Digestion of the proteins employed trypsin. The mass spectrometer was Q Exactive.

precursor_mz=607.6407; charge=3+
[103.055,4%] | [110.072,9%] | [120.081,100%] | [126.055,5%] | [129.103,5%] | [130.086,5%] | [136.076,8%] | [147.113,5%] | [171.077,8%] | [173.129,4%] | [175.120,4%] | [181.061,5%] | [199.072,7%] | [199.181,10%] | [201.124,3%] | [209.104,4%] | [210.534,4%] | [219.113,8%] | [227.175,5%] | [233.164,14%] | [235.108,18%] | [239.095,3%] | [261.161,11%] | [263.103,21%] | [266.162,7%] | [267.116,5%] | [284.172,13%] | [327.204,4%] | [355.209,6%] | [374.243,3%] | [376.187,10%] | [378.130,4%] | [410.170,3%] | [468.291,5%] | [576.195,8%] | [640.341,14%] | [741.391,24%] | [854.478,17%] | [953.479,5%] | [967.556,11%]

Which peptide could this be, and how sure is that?
ESDFDFLLLTGDIAHK
How sure: confident, 99%

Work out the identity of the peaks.
120.081 is F immonium; 741.391 is y7; 263.103 is internal-DF; 235.108 is internal-DF-CO; 854.478 is y8; 640.341 is y6; 233.164 is internal-FL-CO; 284.172 is y2; 967.556 is y9; 261.161 is internal-FL; 376.187 is internal-DFL; 199.181 is internal-LL-CO; 110.072 is H immonium; 576.195 is b5-H2O; 199.072 is b2-H2O; 266.162 is y2-H2O; 355.209 is y3; 147.113 is y1; 227.175 is internal-LL; 130.086 is y1-NH3; 129.103 is y1-H2O; 468.291 is y4; 378.130 is internal-DFD; 209.104 is internal-AH; 410.170 is internal-FDF; 374.243 is internal-FLL

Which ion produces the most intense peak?
m/z 120.081 is labelled F immonium, which refers to the immonium ion of phenylalanine.

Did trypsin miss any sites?
None.

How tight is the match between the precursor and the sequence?
Error in ppm: +0.6 (calculated m/z 607.6404).